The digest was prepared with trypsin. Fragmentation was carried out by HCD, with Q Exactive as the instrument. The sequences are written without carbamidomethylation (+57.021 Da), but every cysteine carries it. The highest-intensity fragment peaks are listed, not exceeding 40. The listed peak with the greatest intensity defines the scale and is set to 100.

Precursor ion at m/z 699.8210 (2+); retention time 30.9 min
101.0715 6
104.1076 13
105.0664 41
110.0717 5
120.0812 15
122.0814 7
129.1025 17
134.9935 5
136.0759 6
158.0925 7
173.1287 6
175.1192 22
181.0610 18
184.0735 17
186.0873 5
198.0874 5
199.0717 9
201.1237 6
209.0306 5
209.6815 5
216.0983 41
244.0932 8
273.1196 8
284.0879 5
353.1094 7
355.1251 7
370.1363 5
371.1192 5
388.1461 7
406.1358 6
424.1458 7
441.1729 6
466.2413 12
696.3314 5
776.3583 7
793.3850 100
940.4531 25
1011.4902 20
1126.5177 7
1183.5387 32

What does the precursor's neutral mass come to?
Using (m/z − 1.00728) × 2, the mass is 1397.627 Da.

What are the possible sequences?
  SQGDAFPTEYQR | 99%

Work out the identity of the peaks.
101.0715 imm Q, 120.0812 imm F, 136.0759 imm Y, 158.0925 y1-NH3, 175.1192 y1, 186.0873 int QG, 198.0874 b2-H2O, 199.0717 b2-NH3, 216.0983 b2, 244.0932 int GDA, 273.1196 b3, 370.1363 b4-H2O, 371.1192 b4-NH3, 388.1461 b4, 441.1729 b5-H2O, 466.2413 y3, 696.3314 y5, 776.3583 y6-NH3, 793.3850 y6, 940.4531 y7, 1011.4902 y8, 1126.5177 y9, 1183.5387 y10

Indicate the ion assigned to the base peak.
The identity of the m/z 793.3850 peak is y6: the last 6 residues (PTEYQR), charge 1+.

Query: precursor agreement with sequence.
Calculated m/z: 699.8179; error: +4.5 ppm.